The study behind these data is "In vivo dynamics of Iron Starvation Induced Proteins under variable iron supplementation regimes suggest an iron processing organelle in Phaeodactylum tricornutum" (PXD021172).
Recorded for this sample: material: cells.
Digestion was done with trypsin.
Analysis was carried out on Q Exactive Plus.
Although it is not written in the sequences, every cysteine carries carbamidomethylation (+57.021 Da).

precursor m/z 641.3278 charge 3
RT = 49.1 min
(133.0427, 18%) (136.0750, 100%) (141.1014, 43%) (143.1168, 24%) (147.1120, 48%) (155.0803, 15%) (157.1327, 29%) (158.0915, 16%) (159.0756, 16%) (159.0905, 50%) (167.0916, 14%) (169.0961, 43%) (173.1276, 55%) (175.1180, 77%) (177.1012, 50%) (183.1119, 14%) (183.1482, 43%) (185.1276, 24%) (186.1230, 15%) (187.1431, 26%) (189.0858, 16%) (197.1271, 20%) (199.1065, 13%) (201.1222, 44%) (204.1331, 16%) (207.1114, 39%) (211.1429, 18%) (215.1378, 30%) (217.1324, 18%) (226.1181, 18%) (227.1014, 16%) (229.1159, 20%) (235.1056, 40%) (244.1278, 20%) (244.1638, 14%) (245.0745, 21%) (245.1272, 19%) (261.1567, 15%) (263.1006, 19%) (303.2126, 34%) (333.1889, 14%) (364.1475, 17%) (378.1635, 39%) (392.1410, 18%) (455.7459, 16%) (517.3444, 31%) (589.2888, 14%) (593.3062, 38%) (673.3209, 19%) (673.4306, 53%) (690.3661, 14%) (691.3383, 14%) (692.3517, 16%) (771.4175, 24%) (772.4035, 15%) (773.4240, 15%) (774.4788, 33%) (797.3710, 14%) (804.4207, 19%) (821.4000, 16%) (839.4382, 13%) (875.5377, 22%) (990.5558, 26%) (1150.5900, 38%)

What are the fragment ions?
| m/z | ion |
|---|---|
| 133.0427 | immonium C(cam) |
| 141.1014 | a2 |
| 158.0915 | y1-NH3 |
| 169.0961 | b2 |
| 175.1180 | y1 |
| 303.2126 | y2 |
| 392.1410 | int(FDE) |
| 517.3444 | y4 |
| 673.3209 | b6 |
| 673.4306 | y6 |
| 774.4788 | y7 |
| 875.5377 | y8 |
| 990.5558 | y9 |
| 1150.5900 | y10 |

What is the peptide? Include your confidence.
APIFDEVCDTTGVTLKR
Confidence: confident

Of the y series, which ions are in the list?
y1, y2, y4, y6, y7, y8, y9 and y10.

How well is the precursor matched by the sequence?
The theoretical m/z is 641.3278, which gives an error of 0.0 ppm.

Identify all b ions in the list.
b2 and b6.

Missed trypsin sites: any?
1, on the C-terminal side of K16.